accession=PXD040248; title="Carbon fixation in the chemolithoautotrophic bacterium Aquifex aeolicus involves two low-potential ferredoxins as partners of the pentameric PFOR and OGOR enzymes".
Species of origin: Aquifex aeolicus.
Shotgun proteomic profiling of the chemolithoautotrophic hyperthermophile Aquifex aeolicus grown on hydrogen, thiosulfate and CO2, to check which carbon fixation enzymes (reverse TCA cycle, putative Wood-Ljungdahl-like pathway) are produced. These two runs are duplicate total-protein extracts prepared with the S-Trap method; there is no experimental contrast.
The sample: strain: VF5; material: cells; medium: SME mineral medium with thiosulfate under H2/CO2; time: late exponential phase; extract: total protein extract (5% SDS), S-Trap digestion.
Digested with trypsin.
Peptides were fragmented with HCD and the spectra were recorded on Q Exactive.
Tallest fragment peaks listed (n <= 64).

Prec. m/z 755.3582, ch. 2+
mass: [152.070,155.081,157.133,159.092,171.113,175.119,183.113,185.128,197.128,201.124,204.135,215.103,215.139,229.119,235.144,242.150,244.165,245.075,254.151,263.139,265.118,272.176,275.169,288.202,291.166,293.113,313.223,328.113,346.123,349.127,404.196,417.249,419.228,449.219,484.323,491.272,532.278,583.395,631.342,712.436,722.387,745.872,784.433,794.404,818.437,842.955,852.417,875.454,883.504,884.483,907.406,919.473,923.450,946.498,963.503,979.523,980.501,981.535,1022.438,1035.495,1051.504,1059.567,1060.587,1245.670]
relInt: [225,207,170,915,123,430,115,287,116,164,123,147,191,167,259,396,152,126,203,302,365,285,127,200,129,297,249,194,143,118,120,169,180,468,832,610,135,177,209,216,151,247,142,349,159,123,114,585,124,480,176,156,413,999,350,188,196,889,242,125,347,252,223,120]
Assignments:
| m/z | ion |
|---|---|
| 175.119 | y1 |
| 245.075 | b2 |
| 288.202 | y2 |
| 328.113 | b3-H2O |
| 346.123 | b3 |
| 417.249 | y3 |
| 532.278 | y4 |
| 631.342 | y5 |
| 794.404 | y6 |
| 923.450 | y7 |
| 1051.504 | y8 |
Top candidate: EDTLQEYVN[+0.9840]ELR, 0.99
Modifications: deamidation on N9; Formula: C64H100N16O26; Monoisotopic mass: 1508.6995 Da; Precursor mass error: +1.6 ppm; Backbone bonds with an ion: 10 of 11; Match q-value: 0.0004; Neutral mass: 1508.702 Da; Order not shown by the fragments: E1-D2